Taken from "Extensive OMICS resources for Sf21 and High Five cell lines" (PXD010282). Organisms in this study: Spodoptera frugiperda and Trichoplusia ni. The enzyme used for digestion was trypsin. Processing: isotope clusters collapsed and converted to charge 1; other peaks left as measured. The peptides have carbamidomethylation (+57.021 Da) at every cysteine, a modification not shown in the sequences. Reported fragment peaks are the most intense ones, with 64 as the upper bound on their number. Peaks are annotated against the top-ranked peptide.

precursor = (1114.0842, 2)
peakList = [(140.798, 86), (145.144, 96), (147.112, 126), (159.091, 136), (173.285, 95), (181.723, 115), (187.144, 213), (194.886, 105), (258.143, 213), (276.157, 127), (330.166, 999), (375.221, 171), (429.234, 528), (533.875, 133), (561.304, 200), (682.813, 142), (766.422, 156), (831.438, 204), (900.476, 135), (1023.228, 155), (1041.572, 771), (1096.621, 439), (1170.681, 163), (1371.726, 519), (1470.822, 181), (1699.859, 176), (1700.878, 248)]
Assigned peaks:
- y1, 147.112
- y2, 276.157
- y3, 375.221
- y4, 561.304
- y7, 831.438
- y9, 1041.572
- y12, 1371.726
- y15, 1699.859
- b3, 330.166
- b4, 429.234
- y2-18, 258.143
- a2, 187.144
- imm W, 159.091
Possible sequences: {"TLDVVNDVSDKPIGNVWVEK": "almost certain"}
Formula: C99H159N25O33; Calculated mass: 2226.1532 Da; Precursor error: +0.3 ppm; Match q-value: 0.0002; Order taken from the database: T1-D3, N6-V8, S9-K11, P12-I13, G14-V16